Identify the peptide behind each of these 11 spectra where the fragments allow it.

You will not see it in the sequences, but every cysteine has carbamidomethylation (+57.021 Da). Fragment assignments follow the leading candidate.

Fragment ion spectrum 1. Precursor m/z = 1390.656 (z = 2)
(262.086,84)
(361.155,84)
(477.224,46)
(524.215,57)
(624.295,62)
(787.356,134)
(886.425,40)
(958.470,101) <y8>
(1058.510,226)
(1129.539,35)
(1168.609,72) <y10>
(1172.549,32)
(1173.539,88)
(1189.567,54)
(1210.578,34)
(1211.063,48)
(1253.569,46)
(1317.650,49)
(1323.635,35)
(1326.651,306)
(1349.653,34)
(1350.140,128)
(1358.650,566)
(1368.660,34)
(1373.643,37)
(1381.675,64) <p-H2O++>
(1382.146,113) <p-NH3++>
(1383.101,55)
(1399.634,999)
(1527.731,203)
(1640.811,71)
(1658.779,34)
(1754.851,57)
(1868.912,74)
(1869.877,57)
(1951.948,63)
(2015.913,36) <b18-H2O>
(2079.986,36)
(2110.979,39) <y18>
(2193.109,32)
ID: NKDVNVTEDFSFSEPLPNTTNQQR (prob. 0.60); or anything else (prob. 0.40)
Measured neutral mass: 2779.297 Da

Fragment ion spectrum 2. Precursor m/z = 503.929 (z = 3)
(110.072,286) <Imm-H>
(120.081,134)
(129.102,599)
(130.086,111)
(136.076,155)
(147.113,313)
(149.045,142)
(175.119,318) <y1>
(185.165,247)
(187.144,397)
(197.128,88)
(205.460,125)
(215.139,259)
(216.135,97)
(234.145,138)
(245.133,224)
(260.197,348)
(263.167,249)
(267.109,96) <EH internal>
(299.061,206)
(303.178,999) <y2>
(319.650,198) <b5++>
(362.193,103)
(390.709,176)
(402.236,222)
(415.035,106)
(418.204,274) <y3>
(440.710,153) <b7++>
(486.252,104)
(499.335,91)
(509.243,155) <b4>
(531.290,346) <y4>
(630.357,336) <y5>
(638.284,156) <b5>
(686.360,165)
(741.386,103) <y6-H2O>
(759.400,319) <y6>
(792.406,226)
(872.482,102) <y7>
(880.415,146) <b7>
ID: NKEHEIEVIDQR (prob. 0.98)
Chemical formula: C63H104N20O23; Measured neutral mass: 1508.765 Da; Order taken from the database: N1-H4

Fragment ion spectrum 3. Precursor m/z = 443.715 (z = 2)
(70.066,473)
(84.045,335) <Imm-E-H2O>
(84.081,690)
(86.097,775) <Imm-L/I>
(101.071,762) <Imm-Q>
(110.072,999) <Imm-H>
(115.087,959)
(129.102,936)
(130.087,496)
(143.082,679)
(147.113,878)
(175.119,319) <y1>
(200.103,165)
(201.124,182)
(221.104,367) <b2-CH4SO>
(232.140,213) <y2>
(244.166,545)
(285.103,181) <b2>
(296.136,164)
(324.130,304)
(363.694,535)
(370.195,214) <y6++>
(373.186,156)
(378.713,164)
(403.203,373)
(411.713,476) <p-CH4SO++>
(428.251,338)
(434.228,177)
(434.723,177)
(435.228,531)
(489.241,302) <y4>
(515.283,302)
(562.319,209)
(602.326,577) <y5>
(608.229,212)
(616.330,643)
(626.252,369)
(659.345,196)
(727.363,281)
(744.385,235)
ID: M[Oxidation]HLQEGR (prob. 0.99)
Chemical formula: C35H59N13O12S; Measured neutral mass: 885.415 Da; Order taken from the database: Q4-E5

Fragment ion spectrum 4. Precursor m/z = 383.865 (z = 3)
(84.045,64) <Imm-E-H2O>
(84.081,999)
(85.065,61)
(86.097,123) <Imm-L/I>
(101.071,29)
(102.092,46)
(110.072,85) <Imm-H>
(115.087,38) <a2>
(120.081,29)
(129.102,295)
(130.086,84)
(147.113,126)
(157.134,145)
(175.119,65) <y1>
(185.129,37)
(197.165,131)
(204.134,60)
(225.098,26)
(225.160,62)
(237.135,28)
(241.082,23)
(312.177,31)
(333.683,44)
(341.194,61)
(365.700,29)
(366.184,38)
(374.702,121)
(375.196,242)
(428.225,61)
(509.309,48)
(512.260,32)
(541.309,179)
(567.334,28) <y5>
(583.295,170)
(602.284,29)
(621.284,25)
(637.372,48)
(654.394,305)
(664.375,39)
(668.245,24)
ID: AASSHEHIAAR (prob. 0.60); or anything else (prob. 0.40)
Measured neutral mass: 1148.573 Da

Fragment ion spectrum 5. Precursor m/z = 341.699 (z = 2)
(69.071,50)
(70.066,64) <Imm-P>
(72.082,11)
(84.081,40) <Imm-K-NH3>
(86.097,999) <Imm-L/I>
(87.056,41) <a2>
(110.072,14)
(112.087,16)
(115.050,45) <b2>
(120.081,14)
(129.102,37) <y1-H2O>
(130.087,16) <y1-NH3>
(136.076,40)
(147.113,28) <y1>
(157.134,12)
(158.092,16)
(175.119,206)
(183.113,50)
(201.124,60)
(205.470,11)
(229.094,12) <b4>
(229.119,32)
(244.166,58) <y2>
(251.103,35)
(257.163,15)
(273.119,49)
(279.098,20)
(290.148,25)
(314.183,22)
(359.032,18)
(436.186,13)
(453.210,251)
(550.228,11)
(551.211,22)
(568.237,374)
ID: GGGGLPPK (prob. 0.95)
Chemical formula: C30H51N9O9; Measured neutral mass: 681.383 Da; Order taken from the database: L5-P6

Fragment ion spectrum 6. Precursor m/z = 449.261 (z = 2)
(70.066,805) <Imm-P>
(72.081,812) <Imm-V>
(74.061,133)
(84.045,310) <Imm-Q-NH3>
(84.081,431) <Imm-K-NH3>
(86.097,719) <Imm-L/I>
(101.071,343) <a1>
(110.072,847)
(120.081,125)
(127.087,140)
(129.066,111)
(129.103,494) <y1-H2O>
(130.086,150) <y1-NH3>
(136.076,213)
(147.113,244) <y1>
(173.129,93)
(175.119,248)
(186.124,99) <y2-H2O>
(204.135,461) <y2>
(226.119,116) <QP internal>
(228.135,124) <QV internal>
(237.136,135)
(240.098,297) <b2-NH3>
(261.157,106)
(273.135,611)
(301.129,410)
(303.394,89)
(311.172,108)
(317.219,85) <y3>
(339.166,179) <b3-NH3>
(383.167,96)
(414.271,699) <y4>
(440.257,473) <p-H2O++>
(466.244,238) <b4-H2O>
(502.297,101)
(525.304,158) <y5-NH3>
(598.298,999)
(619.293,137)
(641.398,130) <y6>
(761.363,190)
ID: QQVQPLGK (prob. 0.99)
Chemical formula: C39H68N12O12; Measured neutral mass: 896.507 Da; Order taken from the database: V3-Q4

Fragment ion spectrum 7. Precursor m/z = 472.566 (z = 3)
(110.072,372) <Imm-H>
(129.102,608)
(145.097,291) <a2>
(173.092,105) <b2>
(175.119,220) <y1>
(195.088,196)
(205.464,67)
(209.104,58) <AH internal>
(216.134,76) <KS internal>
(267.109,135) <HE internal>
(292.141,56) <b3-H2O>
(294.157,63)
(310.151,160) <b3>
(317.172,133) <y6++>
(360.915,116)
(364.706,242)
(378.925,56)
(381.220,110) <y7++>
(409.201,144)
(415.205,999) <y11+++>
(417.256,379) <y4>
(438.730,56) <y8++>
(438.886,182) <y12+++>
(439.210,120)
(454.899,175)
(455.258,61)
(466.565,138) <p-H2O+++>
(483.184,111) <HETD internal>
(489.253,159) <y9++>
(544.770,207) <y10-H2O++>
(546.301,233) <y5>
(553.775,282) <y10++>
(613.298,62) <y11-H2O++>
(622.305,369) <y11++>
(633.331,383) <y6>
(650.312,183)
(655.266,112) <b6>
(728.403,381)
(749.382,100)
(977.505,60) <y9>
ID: TAHETDKSEGGKR (prob. 0.99)
Chemical formula: C56H94N20O23; Measured neutral mass: 1414.676 Da; Order taken from the database: G10-K12

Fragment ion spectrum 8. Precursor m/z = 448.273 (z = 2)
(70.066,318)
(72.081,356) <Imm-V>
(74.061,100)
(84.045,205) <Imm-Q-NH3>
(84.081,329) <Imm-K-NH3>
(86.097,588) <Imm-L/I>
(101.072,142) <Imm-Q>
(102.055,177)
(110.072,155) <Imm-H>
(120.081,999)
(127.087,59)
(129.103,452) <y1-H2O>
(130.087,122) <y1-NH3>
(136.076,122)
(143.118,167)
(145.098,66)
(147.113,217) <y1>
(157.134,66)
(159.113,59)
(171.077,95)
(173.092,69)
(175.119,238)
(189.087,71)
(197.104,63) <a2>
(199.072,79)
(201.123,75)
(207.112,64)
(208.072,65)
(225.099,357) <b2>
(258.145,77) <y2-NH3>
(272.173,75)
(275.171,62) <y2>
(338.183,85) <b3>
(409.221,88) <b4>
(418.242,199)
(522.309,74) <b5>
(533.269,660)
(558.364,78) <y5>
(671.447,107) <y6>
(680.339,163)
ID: SHLAIVQK (prob. 0.99)
Chemical formula: C40H70N12O11; Measured neutral mass: 894.531 Da; Order taken from the database: S1-H2

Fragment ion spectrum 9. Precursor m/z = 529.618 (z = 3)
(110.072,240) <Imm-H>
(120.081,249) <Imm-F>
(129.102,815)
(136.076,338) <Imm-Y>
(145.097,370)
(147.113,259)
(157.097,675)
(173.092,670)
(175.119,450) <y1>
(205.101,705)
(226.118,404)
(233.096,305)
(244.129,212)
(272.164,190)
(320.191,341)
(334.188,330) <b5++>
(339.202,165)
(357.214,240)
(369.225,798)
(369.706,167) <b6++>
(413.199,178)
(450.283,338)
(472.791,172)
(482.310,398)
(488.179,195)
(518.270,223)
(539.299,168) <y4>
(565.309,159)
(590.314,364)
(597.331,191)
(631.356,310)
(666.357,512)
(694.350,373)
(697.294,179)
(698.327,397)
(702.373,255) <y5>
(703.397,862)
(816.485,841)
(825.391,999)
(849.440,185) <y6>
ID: YLRPHAFYQVHR (prob. 0.90)
Chemical formula: C75H107N23O16; Measured neutral mass: 1585.832 Da; Order taken from the database: Y1-H5, Q9-H11

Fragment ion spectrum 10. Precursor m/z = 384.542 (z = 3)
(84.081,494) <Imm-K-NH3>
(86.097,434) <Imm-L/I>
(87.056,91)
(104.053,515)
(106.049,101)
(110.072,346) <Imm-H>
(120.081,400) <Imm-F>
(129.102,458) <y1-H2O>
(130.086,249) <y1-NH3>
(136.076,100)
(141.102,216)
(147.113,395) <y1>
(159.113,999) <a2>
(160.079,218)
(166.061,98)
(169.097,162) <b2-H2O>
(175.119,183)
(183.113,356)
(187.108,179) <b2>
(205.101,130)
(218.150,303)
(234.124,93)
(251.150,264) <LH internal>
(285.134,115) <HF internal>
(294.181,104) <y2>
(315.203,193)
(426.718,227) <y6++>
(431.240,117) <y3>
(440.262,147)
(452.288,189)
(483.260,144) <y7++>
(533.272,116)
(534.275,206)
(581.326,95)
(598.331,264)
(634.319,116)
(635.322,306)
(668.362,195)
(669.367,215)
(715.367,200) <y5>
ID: SVLHHFHFK (prob. 0.99)
Chemical formula: C56H78N16O11; Measured neutral mass: 1150.604 Da; Order taken from the database: S1-V2, H5-F6

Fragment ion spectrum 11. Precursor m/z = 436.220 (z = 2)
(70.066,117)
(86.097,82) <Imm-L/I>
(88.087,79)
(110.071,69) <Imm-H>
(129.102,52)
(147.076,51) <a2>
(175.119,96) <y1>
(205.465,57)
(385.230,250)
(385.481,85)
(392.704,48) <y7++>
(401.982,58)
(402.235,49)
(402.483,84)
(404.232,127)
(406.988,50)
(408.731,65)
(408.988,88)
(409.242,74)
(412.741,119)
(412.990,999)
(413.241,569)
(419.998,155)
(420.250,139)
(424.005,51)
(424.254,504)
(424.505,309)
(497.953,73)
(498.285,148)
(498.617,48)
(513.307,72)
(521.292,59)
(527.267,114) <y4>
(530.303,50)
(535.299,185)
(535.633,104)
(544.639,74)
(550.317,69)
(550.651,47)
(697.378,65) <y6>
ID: SSGLSQHR (prob. 0.90)
Chemical formula: C34H58N14O13; Measured neutral mass: 870.425 Da; Order taken from the database: G3-L4, S5-H7

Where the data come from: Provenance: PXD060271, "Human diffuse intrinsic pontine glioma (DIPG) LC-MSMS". The biological material was derived from Homo sapiens. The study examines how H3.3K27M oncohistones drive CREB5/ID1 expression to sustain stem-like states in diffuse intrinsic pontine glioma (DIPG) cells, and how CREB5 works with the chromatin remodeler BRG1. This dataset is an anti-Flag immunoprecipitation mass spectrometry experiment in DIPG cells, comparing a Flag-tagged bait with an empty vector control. Proteins were subjected to digestion with trypsin. Measured on Q Exactive HF (HCD).